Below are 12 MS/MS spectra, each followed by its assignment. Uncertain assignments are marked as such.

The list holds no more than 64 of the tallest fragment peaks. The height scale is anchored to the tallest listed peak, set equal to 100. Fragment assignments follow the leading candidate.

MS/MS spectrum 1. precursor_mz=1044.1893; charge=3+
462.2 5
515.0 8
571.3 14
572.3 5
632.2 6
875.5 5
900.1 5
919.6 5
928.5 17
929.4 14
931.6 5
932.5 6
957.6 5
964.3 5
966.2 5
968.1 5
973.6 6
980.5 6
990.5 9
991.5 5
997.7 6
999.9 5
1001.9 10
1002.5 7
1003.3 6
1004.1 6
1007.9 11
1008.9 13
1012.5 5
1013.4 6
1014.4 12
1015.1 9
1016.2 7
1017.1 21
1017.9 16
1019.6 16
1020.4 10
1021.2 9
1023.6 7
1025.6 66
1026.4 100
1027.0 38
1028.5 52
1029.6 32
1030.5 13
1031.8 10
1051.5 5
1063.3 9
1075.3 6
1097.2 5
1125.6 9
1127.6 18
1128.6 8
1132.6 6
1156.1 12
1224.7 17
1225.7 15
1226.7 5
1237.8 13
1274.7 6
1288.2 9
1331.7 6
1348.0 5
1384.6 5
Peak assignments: 515.0 y9²⁺, 571.3 y5, 572.3 y5+i, 900.1 b17²⁺, 919.6 b18-H2O²⁺, 928.5 b18²⁺, 931.6 y8, 1001.9 b19²⁺, 1012.5 b10, 1028.5 y9, 1029.6 y9+i, 1125.6 b11, 1127.6 y10, 1128.6 y10+i, 1224.7 b12, 1225.7 b12+i, 1274.7 y11, 1331.7 y12, 1384.6 b13
Putative peptide: LPALQAATDMLVC[Carbamidomethyl]GEDLGFVPTC[Carbamidomethyl]VPPVMK as its M+1 isotope
How sure: strong, 90%
Not ruled out: none in contention
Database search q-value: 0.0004 | From protein: 4-alpha-glucanotransferase (CHLRE_02g095126v5, A0A2K3E1T5)

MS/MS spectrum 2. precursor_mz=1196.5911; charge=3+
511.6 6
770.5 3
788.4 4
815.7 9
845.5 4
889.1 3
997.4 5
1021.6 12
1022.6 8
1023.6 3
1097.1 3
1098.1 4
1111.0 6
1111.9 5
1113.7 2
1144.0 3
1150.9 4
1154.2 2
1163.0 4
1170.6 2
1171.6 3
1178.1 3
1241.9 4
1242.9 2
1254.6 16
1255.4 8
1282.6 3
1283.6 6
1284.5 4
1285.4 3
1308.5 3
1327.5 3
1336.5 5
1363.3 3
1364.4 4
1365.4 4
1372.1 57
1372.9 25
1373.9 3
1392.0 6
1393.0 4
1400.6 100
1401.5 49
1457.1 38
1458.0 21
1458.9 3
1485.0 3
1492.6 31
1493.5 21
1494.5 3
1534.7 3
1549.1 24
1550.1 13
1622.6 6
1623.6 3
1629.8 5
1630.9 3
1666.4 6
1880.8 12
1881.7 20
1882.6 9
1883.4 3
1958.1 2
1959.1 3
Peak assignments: 770.5 b8-H2O, 788.4 b8, 815.7 y14²⁺, 845.5 b9, 1144.0 y20²⁺, 1282.6 y11-H2O, 1363.3 y24-H2O²⁺, 1364.4 b25²⁺, 1372.1 y24²⁺, 1400.6 y25²⁺, 1457.1 y26²⁺, 1492.6 y27²⁺, 1549.1 y28²⁺, 1629.8 y14, 1630.9 y14+i, 1666.4 y30²⁺
Putative peptide: GAQSFLALGPYPVLASN[Deamidated]RDPTMYEFGTRPSSEK
How sure: weak, 60%
Not ruled out: GAQSFLALGPYPVLASNR[Deamidated]DPTMYEFGTRPSSEK (very weak, 10%)

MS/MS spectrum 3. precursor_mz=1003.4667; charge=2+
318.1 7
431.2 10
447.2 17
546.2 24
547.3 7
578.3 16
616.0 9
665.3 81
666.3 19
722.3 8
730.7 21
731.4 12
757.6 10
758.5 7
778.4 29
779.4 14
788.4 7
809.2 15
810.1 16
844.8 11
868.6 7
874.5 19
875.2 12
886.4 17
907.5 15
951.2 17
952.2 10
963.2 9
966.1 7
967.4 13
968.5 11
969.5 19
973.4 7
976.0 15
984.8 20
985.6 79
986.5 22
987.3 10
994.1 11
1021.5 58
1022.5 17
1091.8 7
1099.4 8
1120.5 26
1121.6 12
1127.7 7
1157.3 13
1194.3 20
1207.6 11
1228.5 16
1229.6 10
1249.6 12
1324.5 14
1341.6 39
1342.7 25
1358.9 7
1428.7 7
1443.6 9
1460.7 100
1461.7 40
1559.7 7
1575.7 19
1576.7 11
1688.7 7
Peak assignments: 318.1 b2, 431.2 b3, 447.2 y4, 546.2 b4, 547.3 b4+i, 578.3 y5, 665.3 y6, 666.3 y6+i, 730.7 y13²⁺, 778.4 y7, 779.4 y7+i, 788.4 y14²⁺, 844.8 y15²⁺, 886.4 b7, 907.5 y8, 967.4 b8-H2O, 985.6 b8, 986.5 b8+i, 1021.5 y9, 1022.5 y9+i, 1099.4 b9, 1120.5 y10, 1121.6 y10+i, 1228.5 b10, 1229.6 b10+i, 1249.6 y11, 1324.5 b11-NH3, 1341.6 b11, 1342.7 b11+i, 1428.7 b12, 1443.6 y13-NH3, 1460.7 y13, 1461.7 y13+i, 1559.7 b13, 1575.7 y14, 1576.7 y14+i, 1688.7 y15
Putative peptide: VW[Dioxidation]LDPNEVNEISMANSR
How sure: strong, 90%
Not ruled out: none in contention
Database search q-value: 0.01 | From protein: Ribosomal protein L19 (CHLRE_02g075700v5, A8IA18)

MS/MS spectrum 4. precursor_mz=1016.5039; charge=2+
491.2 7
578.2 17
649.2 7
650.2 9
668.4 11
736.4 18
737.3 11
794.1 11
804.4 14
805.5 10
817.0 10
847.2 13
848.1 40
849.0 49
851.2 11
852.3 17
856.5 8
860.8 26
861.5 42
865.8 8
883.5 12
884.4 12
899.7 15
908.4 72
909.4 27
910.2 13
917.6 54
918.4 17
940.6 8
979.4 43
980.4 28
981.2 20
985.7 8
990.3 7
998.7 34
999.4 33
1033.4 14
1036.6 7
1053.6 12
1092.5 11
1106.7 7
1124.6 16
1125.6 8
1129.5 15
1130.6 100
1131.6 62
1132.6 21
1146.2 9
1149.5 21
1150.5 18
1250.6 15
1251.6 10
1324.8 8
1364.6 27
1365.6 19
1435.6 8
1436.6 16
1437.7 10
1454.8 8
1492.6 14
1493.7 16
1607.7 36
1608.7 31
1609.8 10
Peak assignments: 491.2 y5, 578.2 y6, 649.2 y7, 668.4 b7, 736.4 y8, 737.3 y8+i, 804.4 y18²⁺, 851.2 y9, 860.8 y19²⁺, 883.5 b9, 908.4 y10, 909.4 y10+i, 917.6 y20²⁺, 940.6 b10, 979.4 y11, 980.4 y11+i, 1036.6 b11-NH3, 1053.6 b11, 1092.5 y12, 1106.7 b12-H2O, 1124.6 b12, 1125.6 b12+i, 1149.5 y13, 1150.5 y13+i, 1250.6 y14, 1251.6 y14+i, 1364.6 y15, 1365.6 y15+i, 1435.6 y16, 1454.8 b16, 1492.6 y17, 1607.7 y18, 1608.7 y18+i
Putative peptide: VVILN[Deamidated]GANTGLAGDSASGGDSR
How sure: strong, 95%
Not ruled out: none in contention
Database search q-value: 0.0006 | From protein: Galactose oxidase-like Early set domain-containing protein (CHLRE_17g732350v5, A0A2K3CR29)

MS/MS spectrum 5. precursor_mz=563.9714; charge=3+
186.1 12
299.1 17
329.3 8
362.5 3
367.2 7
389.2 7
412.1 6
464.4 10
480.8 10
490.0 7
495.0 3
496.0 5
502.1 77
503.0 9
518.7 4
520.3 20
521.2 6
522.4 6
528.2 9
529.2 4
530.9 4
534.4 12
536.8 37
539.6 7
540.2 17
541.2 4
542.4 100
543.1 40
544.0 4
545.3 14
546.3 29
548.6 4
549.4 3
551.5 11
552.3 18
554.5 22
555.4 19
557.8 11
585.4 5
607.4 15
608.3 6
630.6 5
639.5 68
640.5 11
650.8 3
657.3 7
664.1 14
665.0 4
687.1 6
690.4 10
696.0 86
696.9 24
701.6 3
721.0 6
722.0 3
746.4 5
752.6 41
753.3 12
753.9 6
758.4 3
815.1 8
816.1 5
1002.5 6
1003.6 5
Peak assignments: 186.1 b2, 299.1 b3, 389.2 y3, 412.1 b4, 464.4 y11³⁺, 502.1 y8²⁺ or y12³⁺, 520.3 y4, 521.2 y4+i, 540.2 y13³⁺, 557.8 precursor-H2O³⁺, 585.4 b10²⁺, 639.5 y10²⁺, 650.8 b11²⁺, 657.3 y5, 696.0 y11²⁺, 701.6 b12²⁺, 752.6 y12²⁺, 1002.5 y8, 1003.6 y8+i
Putative peptide: ANLIM[Oxidation]KPTFHMTIR as its M+1 isotope
How sure: very strong, 99%
Not ruled out: none in contention
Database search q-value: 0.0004 | From protein: Large ribosomal subunit protein uL22c (ERY2, Q84U21)

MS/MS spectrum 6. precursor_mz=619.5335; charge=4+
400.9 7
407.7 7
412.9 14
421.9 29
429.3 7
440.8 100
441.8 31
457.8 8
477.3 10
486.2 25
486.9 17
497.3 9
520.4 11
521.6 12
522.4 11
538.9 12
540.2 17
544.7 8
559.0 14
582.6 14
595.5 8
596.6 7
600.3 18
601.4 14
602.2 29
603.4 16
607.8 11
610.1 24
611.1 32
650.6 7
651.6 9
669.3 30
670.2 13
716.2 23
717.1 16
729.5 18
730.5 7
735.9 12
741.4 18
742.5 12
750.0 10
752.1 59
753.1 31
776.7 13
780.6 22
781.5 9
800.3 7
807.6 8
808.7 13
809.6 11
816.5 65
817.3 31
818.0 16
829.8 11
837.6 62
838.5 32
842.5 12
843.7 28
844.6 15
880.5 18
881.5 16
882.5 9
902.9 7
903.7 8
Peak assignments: 400.9 y6²⁺, 421.9 b8²⁺, 540.2 y4, 544.7 y14³⁺, 650.6 b12²⁺, 669.3 y5, 670.2 y5+i, 716.2 y12²⁺ or b13²⁺, 729.5 b7, 730.5 b7+i, 752.1 y13²⁺, 780.6 b14²⁺, 800.3 y6, 816.5 y14²⁺, 837.6 b16²⁺, 842.5 b8, 902.9 b17²⁺
Putative peptide: IRTAETGLEAEKMEGGMEDM[Oxidation]MK as its M+2 isotope
How sure: weak, 50%
Not ruled out: IRTAETGLEAEKMEGGMEDMM[Oxidation]K as its M+2 isotope (weak, 45%)

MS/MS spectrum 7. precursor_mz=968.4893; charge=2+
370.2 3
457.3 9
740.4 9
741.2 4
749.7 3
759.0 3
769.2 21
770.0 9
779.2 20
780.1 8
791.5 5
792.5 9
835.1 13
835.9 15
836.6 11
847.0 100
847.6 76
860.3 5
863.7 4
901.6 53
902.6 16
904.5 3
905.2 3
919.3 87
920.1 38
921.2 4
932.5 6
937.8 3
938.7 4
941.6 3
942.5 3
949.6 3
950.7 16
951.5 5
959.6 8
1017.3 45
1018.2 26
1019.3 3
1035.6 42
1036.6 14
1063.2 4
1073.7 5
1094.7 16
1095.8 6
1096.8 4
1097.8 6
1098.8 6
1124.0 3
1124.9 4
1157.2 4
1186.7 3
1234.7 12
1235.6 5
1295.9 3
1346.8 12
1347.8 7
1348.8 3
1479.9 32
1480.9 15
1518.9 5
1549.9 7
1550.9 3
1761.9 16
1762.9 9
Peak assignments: 370.2 y3-NH3, 457.3 b5, 740.4 y14²⁺, 847.0 y16²⁺, 863.7 b9, 901.6 y8, 904.5 y17²⁺, 959.6 precursor-H2O²⁺, 1035.6 b11, 1036.6 b11+i, 1073.7 y10, 1094.7 a12, 1186.7 y11, 1479.9 y14, 1480.9 y14+i, 1549.9 b16, 1550.9 b16+i, 1761.9 b18, 1762.9 b18+i
Putative peptide: GAN[Deamidated]GRPPVIGDSWGALPDR
How sure: very strong, 98%
Not ruled out: none in contention
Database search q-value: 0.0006 | From protein: Peptidase M11 gametolysin domain-containing protein (CHLRE_06g278165v5, A0A2K3DP12)

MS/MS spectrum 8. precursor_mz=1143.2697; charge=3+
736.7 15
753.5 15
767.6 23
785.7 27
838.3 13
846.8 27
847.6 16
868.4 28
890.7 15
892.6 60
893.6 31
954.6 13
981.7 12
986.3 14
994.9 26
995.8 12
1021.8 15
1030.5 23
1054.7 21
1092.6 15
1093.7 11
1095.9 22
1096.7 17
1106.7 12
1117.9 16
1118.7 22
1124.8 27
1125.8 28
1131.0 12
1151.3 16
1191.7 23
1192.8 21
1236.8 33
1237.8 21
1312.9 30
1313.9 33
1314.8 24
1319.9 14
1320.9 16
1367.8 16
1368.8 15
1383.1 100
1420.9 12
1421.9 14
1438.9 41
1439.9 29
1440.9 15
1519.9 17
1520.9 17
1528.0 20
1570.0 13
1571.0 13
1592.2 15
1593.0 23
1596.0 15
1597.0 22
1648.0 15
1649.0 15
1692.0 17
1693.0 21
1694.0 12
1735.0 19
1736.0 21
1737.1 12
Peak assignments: 753.5 y7, 846.8 y17²⁺, 868.4 b17²⁺, 892.6 b9, 893.6 b9+i, 981.7 y9, 994.9 b20²⁺ or y20-H2O²⁺, 1030.5 b21²⁺, 1092.6 b11, 1093.7 b11+i, 1095.9 b22²⁺, 1191.7 b12, 1192.8 b12+i, 1236.8 y12, 1237.8 y12+i, 1319.9 b13, 1367.8 y13, 1368.8 y13+i, 1420.9 b14 or y14-H2O, 1438.9 y14, 1439.9 y14+i, 1519.9 b15, 1520.9 y15-NH3, 1592.2 b32²⁺, 1648.0 b16, 1649.0 b16+i, 1692.0 y17, 1693.0 y17+i, 1735.0 b17, 1736.0 b17+i
Putative peptide: HAGAQLTNVSLVQTVQSPGVAMTPGPMPAVLEPK as its M+2 isotope
How sure: very weak, 35%
Not ruled out: HAGAQLTN[Deamidated]VSLVQTVQSPGVAMTPGPMPAVLEPK as its M+1 isotope (very weak, 30%); HAGAQLTNVSLVQTVQ[Deamidated]SPGVAMTPGPMPAVLEPK as its M+1 isotope (very weak, 10%); HAGAQ[Deamidated]LTNVSLVQTVQSPGVAMTPGPMPAVLEPK as its M+1 isotope (very weak, 10%)
From protein: Clathrin adaptor alpha/beta/gamma-adaptin appendage Ig-like subdomain domain-containing protein (CHLRE_12g488850v5, A0A2K3D282)

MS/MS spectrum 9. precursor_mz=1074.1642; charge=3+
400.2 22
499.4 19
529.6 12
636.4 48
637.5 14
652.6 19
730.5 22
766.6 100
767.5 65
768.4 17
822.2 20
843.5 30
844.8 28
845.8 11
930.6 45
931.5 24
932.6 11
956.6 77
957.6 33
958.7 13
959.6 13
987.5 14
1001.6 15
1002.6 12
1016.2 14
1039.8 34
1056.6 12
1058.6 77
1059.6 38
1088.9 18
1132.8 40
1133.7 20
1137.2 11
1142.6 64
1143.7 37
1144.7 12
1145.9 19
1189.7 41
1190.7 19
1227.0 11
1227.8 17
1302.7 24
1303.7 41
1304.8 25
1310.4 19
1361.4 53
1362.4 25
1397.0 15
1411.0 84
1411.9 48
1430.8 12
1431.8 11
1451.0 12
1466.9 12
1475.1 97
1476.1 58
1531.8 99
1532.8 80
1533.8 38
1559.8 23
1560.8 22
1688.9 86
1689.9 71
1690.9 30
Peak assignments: 400.2 y3 or b3-NH3, 499.4 y4, 636.4 y5, 637.5 y5+i, 652.6 y11²⁺, 730.5 b6, 766.6 y13²⁺, 767.5 y6, 768.4 y6+i, 843.5 b7, 844.8 b13²⁺, 930.6 y7, 931.5 y7+i, 956.6 b8, 957.6 b8+i, 1001.6 y8, 1002.6 y8+i, 1016.2 b16²⁺ or b25³⁺, 1039.8 y17²⁺, 1058.6 y9, 1059.6 y9+i, 1132.8 y18²⁺, 1142.6 b9, 1143.7 b9+i, 1145.9 b19²⁺, 1189.7 y10, 1190.7 y10+i, 1227.0 b20²⁺, 1302.7 b10, 1303.7 y11, 1304.8 y11+i, 1361.4 b22²⁺, 1411.0 b23²⁺, 1430.8 b11, 1431.8 b11+i, 1451.0 y24²⁺, 1475.1 b24²⁺, 1531.8 y13, 1532.8 y13+i, 1559.8 b12, 1560.8 b12+i, 1688.9 b13, 1689.9 b13+i
Putative peptide: RYPNAQLLWC[Carbamidomethyl]QEEPMNMGAYMHVQPR as its M+1 isotope
How sure: moderate, 65%
Not ruled out: RYPNAQLLWC[Carbamidomethyl]QEEPMN[Deamidated]MGAYMHVQPR (very weak, 30%)
From protein: 2-oxoglutarate dehydrogenase, mitochondrial (CHLRE_12g537200v5, A0A2K3D581)

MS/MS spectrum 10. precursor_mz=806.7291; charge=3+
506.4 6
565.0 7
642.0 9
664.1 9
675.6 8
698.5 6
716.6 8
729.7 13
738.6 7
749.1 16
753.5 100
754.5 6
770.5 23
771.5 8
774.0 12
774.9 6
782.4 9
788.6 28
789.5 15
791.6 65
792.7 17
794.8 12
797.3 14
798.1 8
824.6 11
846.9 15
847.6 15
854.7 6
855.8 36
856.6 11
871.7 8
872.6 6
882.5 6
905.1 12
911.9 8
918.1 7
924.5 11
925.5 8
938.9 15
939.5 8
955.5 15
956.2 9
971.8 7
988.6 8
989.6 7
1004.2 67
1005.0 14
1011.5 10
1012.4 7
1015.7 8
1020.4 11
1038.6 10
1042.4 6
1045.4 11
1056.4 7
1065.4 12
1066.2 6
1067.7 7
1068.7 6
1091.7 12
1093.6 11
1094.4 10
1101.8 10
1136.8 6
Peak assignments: 506.4 y10²⁺, 664.1 y13²⁺, 753.5 b7-NH3, 754.5 b7-NH3+i, 770.5 b7, 771.5 b7+i, 774.0 y15²⁺, 824.6 y16²⁺, 871.7 b8, 872.6 b8+i, 924.5 y9 or y18²⁺, 988.6 y19²⁺, 1011.5 y10, 1012.4 y10+i, 1015.7 b19²⁺, 1045.4 y20²⁺, 1065.4 b20²⁺, 1091.7 b10, 1101.8 y21²⁺
Putative peptide: NTLLQSLTGYSDLSC[Carbamidomethyl]M[Oxidation]TGAVAAK as its M+1 isotope
How sure: weak, 45%
Not ruled out: none in contention

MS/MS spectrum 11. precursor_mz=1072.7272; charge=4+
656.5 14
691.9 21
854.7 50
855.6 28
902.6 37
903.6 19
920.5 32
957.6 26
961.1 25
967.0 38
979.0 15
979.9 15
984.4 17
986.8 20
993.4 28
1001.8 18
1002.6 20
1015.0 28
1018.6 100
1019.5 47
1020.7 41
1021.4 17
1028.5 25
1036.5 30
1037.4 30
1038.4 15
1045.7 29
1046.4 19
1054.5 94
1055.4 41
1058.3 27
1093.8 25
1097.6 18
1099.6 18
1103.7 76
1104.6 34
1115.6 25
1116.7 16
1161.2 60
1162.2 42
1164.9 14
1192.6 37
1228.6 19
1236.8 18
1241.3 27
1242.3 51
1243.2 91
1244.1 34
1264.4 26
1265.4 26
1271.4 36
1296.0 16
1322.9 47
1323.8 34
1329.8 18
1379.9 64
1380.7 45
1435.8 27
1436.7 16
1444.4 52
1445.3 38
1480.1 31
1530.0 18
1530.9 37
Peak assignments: 920.5 y23³⁺, 961.1 y16²⁺, 984.4 b9-H2O or b17²⁺, 993.4 y7, 1002.6 b9, 1018.6 y17²⁺, 1097.6 b10-H2O, 1103.7 y19²⁺, 1115.6 b10, 1116.7 b10+i, 1161.2 y20²⁺, 1228.6 b11, 1322.9 y22²⁺, 1329.8 b12, 1379.9 y23²⁺, 1435.8 y24-H2O²⁺, 1444.4 y24²⁺, 1480.1 y25²⁺, 1530.9 y26²⁺
Putative peptide: ATVLC[Carbamidomethyl]NQNTILTAEN[Deamidated]C[Carbamidomethyl]YDGIDNDGDGLIDKLDEDC[Carbamidomethyl]WR
How sure: very weak, 35%
Not ruled out: ATVLC[Carbamidomethyl]NQNTILTAENC[Carbamidomethyl]YDGIDNDGDGLIDKLDEDC[Carbamidomethyl]WR as its M+1 isotope (very weak, 25%); ATVLC[Carbamidomethyl]NQNTILTAENC[Carbamidomethyl]YDGIDN[Deamidated]DGDGLIDKLDEDC[Carbamidomethyl]WR (very weak, 20%)

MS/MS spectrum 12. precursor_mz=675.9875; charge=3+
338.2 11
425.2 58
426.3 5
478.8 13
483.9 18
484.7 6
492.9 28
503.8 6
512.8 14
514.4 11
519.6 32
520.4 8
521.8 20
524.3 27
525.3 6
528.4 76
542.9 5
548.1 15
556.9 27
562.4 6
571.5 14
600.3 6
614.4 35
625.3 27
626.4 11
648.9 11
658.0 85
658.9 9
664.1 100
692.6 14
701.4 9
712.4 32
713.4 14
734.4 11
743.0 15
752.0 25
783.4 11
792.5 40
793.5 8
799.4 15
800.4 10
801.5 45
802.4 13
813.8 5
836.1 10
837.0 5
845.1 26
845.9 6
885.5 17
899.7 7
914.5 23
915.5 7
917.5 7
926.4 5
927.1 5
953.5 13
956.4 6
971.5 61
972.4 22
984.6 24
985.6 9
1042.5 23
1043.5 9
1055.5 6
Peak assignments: 338.2 y2, 425.2 y3, 426.3 y3+i, 483.9 b11-H2O²⁺, 492.9 b11²⁺, 521.8 y10²⁺, 524.3 y4, 525.3 y4+i, 528.4 b12²⁺, 556.9 b13²⁺, 562.4 y11-H2O²⁺, 571.5 y11²⁺, 614.4 b14²⁺, 625.3 y5, 626.4 y5+i, 648.9 b15-H2O²⁺, 658.0 b15²⁺, 701.4 b16²⁺ or b8, 712.4 y6, 713.4 y6+i, 743.0 b17-H2O²⁺, 752.0 b17²⁺, 792.5 b18-H2O²⁺, 799.4 y7, 801.5 b18²⁺, 836.1 b19-H2O²⁺, 845.1 b19²⁺, 885.5 b10, 899.7 y18²⁺, 914.5 y8, 915.5 y8+i, 917.5 b20-H2O²⁺, 926.4 b20²⁺, 953.5 y9-H2O, 956.4 y19²⁺, 971.5 y9, 972.4 y9+i, 984.6 b11, 985.6 b11+i, 1042.5 y10, 1043.5 y10+i, 1055.5 b12
Putative peptide: GGNGN[Deamidated]GKDLAVAGDSSTVSYR
How sure: weak, 55%
Not ruled out: GGN[Deamidated]GNGKDLAVAGDSSTVSYR (very weak, 30%)
From protein: CoA carboxyltransferase N-terminal domain-containing protein (CHLRE_12g484000v5, A0A2K3D1L8)

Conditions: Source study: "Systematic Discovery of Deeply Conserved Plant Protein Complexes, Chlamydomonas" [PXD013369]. Organism: Chlamydomonas reinhardtii. Digestion protease: trypsin. Fragment m/z values are accurate only to about 0.5.